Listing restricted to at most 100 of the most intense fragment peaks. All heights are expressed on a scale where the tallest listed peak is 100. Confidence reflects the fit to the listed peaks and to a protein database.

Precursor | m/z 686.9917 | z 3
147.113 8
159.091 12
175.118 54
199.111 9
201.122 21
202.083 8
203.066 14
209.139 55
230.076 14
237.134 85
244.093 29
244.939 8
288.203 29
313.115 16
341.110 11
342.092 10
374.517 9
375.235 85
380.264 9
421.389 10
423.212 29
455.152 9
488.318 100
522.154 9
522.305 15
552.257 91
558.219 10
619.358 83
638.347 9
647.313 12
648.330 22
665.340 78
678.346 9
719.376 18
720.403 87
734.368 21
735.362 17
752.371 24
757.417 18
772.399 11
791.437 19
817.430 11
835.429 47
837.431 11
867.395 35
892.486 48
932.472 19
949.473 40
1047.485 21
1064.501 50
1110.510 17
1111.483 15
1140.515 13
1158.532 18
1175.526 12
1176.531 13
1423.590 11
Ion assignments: y1 +R = 175.118, y2 +L = 288.203, y3 +S = 375.235, y4 +L = 488.318, y5 +M = 619.358, y6 +T = 720.403, y7 +D = 835.429, y8 +N = 949.473, y9 +D = 1064.501, b2 +HV = 237.134, b3 +W = 423.212, b4 +E = 552.257, b5 +L = 665.340, b6 +S = 752.371, b7 +D = 867.395, y10-NH3 = 1175.526, a2 = 209.139, internal LS = 201.122, internal DN-CO = 202.083, internal SD = 203.066, internal DN = 230.076, internal DQ = 244.093, W immonium = 159.091, y10-NH3 isotope = 1176.531
Putative peptide: HVWELSDQDNDTMLSLR
Est. probability: 0.99
Alternatives: none in contention
PTMs: none
Chemical formula: C87H135N25O31S
Mass error: +2.7 ppm
Matched intensity: 70%
Cleavages seen: 15 of 16
Observed mass: 2057.953 Da
Residues the ladder does not order: H1-V2

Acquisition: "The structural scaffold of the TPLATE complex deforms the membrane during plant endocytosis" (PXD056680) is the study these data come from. Taxon: Arabidopsis thaliana. Enzyme used for proteolysis: trypsin.